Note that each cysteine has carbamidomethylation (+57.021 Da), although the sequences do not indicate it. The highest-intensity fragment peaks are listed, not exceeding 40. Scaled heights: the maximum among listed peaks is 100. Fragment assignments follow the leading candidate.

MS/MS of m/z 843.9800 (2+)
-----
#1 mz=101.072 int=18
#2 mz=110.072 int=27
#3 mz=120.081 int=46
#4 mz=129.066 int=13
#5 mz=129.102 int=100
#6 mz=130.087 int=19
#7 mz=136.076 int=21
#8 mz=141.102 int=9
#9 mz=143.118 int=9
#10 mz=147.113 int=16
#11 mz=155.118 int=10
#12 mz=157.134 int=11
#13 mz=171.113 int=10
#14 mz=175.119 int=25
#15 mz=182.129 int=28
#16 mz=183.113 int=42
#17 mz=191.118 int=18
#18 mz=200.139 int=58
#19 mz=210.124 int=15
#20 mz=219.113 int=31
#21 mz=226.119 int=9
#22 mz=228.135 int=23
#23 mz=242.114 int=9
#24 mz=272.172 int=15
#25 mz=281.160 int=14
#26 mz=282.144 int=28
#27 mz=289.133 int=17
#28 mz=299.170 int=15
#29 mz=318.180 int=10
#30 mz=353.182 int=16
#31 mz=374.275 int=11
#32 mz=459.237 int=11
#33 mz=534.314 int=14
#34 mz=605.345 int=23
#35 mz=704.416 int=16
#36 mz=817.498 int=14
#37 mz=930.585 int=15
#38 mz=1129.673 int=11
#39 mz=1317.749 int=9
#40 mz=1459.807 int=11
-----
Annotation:
ion	m/z
y1 +K	147.113
y3 +KV	374.275
y4 +C	534.314
y5 +A	605.345
y6 +V	704.416
y7 +L	817.498
y8 +L	930.585
y10 +AQ	1129.673
y12 +ST	1317.749
y14 +AA	1459.807
b2 +QV	228.135
b3 +A	299.170
y1-H2O	129.102
y1-NH3	130.087
b2-H2O	210.124
b3-H2O	281.160
b3-NH3	282.144
b4-NH3	353.182
a1	101.072
a2	200.139
int(VA-CO)	143.118
int(VA)	171.113
int(CK)	289.133
int(VACK)	459.237
ID: QVAASTAQLLVACKVK, 99%
Modified residues: only the fixed ones; Calculated mass: 1685.9498 Da; Explained intensity: 60%; Observed mass: 1685.945 Da; Residues the ladder does not order: Q1-V2, S5-T6, A7-Q8, K14-V15

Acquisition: Sample from Homo sapiens. The sample: material: peripheral blood mononuclear cells; treatment: untreated control; extract: cytoplasmic proteins; method: LC-MS/MS, Q Exactive. For digestion, trypsin was used. Fragmentation | HCD.